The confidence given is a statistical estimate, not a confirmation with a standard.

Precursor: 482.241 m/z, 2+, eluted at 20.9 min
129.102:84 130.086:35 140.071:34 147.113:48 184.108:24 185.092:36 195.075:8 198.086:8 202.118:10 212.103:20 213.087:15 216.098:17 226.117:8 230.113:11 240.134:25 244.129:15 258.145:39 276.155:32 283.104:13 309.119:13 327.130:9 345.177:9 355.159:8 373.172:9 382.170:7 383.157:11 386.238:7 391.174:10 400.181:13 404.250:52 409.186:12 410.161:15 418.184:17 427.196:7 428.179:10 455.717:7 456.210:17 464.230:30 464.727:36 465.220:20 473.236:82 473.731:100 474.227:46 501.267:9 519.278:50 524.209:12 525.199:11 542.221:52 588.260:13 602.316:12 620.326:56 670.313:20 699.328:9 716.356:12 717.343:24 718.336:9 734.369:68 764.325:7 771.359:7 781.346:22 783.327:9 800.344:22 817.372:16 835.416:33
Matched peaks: 147.11 y_1 +K | 276.16 y_2 +E | 404.25 y_3 +K | 519.28 y_4 +D | 620.33 y_5 +T | 734.37 y_6 +N | 835.42 y_7 +T | 230.11 b_2 +QT | 817.37 b_7 | 409.19 b_7 2+ | 129.10 y_1-H2O | 130.09 y_1-NH3 | 258.15 y_2-H2O | 386.24 y_3-H2O | 501.27 y_4-H2O | 602.32 y_5-H2O | 716.36 y_6-H2O | 717.34 y_6-NH3 | 212.10 b_2-H2O | 213.09 b_2-NH3 | 327.13 b_3-NH3 | 427.20 b_4-H2O | 428.18 b_4-NH3 | 542.22 b_5-H2O | 670.31 b_6-H2O | 800.34 b_7-NH3 | 400.18 b_7-H2O 2+ | 202.12 a_2 | 473.24 precursor-H2O 2+ | 473.73 precursor-NH3 2+ | 198.09 int(TN-H2O) | 216.10 int(TN) | 244.13 int(DK) | 345.18 int(TDK) | 355.16 int(DKE-H2O) | 373.17 int(DKE)
Call: QTNTDKEK
Est. probability: 99%
Mods: none
Elemental formula: C38H66N12O17
Protein: Thyroid hormone receptor-associated protein 3 (THRAP3, Q9Y2W1)
Protein positions: 364-371
Neutral mass: 962.467 Da

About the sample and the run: Taxonomy: Homo sapiens. Digestion protease: trypsin. MS instrument: Orbitrap Fusion | fragmentation: HCD.